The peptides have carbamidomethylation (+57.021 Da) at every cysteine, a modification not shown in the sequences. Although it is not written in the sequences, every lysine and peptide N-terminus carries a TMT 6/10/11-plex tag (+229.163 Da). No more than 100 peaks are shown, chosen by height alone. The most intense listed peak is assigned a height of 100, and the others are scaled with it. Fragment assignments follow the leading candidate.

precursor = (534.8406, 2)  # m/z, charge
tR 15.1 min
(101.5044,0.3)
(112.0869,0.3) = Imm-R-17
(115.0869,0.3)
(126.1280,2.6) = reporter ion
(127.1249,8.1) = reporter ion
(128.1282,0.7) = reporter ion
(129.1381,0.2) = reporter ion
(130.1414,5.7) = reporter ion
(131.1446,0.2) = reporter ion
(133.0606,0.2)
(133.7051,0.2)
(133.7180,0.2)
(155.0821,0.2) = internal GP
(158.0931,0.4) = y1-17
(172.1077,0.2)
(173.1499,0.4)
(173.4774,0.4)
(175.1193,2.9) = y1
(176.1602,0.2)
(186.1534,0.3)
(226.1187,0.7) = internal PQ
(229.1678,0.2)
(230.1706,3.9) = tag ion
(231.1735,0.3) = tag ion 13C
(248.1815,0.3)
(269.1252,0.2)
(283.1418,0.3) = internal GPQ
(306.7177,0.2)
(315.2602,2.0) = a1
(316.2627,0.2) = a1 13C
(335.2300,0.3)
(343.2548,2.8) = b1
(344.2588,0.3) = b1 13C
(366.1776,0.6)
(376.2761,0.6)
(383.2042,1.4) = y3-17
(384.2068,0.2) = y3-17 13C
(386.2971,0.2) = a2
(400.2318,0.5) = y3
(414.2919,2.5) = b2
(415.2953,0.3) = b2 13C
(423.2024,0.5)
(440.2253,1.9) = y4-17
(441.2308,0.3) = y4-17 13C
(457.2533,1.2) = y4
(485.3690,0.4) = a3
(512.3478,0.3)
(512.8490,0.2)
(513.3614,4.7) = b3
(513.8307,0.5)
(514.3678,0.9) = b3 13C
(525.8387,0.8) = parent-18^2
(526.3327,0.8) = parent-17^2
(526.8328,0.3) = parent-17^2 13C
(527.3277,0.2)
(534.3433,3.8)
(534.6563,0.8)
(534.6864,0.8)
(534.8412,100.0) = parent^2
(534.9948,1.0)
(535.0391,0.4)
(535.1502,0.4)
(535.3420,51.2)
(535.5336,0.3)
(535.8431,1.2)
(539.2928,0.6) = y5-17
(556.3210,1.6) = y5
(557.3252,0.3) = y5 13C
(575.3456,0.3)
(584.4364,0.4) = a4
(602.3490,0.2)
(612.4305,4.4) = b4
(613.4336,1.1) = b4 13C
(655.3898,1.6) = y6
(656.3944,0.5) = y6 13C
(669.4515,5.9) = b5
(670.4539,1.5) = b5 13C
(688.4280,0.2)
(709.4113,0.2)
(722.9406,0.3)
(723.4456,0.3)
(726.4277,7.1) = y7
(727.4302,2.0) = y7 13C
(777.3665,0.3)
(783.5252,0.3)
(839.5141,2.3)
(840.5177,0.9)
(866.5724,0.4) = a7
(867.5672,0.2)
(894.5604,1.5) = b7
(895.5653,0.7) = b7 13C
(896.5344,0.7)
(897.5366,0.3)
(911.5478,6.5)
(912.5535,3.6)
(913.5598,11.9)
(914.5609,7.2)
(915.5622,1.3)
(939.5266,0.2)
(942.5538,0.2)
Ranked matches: {"IAVVGPQR": "high, 99%"}
Chemical formula: C45[13C]4H86N13[15N]O12
Theoretical neutral mass: 1067.6654 Da
Precursor mass error: +1.1 ppm
Intensity explained: 63%
Backbone bonds with an ion: 6 of 7
Source protein: Intraflagellar transport protein 22 (FAP9, A8HME3)
Position in protein: 8-15

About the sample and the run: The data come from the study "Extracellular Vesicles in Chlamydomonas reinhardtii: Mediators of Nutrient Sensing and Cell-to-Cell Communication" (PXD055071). Sample source (organism): Chlamydomonas reinhardtii. Experimental condition: material: extracellular vesicles from culture medium. The proteins were cleaved with trypsin. Mass spectrometer: Orbitrap Fusion. Fragmentation method: HCD.